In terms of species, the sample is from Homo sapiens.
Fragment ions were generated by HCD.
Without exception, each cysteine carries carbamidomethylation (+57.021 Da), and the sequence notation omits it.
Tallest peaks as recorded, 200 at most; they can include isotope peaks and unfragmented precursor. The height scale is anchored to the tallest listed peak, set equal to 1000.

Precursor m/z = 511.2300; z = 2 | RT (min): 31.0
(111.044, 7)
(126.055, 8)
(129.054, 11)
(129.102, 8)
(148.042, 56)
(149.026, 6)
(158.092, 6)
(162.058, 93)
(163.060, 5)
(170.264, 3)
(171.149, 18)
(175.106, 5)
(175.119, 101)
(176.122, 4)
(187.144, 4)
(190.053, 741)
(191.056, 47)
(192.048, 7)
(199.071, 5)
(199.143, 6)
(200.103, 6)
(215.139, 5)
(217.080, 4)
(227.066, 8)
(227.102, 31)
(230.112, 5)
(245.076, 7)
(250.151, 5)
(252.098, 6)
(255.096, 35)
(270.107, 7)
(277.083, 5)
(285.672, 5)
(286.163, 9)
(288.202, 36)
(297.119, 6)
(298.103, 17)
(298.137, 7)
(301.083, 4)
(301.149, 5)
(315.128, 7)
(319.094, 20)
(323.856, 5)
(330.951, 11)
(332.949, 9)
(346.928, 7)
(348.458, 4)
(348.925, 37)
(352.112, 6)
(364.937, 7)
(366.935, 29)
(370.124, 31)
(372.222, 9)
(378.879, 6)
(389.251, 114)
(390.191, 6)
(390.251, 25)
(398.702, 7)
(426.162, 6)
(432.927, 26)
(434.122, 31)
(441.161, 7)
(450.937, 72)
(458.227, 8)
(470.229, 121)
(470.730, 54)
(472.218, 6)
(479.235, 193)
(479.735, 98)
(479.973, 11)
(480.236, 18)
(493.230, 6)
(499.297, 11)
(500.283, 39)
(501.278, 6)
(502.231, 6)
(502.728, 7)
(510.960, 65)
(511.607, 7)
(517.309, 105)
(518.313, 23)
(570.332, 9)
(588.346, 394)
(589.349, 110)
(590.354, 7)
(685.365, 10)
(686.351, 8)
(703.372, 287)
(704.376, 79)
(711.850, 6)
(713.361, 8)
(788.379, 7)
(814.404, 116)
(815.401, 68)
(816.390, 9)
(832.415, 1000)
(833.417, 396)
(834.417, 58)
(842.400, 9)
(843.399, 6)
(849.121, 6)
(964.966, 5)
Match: [Acetyl]-M[Oxidation]EDAQTLR (90%)
Formula: C40H68N12O17S
Monoisotopic mass: 1020.4546 Da
Error: -9.0 ppm
Intensity explained: 85%
Cleavages seen: 7 of 7
Organism: Homo sapiens
Neutral mass: 1020.445 Da
Stretches of unproven order: none
Peak labels: 158.09 = y1-NH3, 162.06 = a1, 163.06 = a1 isotope, 175.12 = y1, 176.12 = y1 isotope, 187.14 = int(TL-CO), 190.05 = b1, 191.06 = b1 isotope, 200.10 = int(AQ), 215.14 = int(TL), 217.08 = int(ED-CO), 227.07 = int(ED-H2O), 230.11 = int(QT), 245.08 = int(ED), 250.15 = y4-H2O++, 255.10 = b2-CH4SO, 285.67 = y5-H2O++, 286.16 = y5-NH3++, 288.20 = y2, 301.08 = b2-H2O, 301.15 = int(AQT), 315.13 = int(DAQ), 319.09 = b2, 370.12 = b3-CH4SO, 372.22 = y3-NH3, 389.25 = y3, 390.25 = y3 isotope, 434.12 = b3, 441.16 = b4-CH4SO, 479.24 = p-CH4SO++, 479.74 = p-CH4SO++ isotope, 480.24 = p-CH4SO++ 2nd isotope, 499.30 = y4-H2O, 500.28 = y4-NH3, 502.23 = p-H2O++, 517.31 = y4, 518.31 = y4 isotope, 570.33 = y5-H2O, 588.35 = y5, 589.35 = y5 isotope, 590.35 = y5 2nd isotope, 685.37 = y6-H2O, 686.35 = y6-NH3, 703.37 = y6, 704.38 = y6 isotope, 814.40 = y7-H2O, 815.40 = y7-H2O isotope, 832.42 = y7, 833.42 = y7 isotope, 834.42 = y7 2nd isotope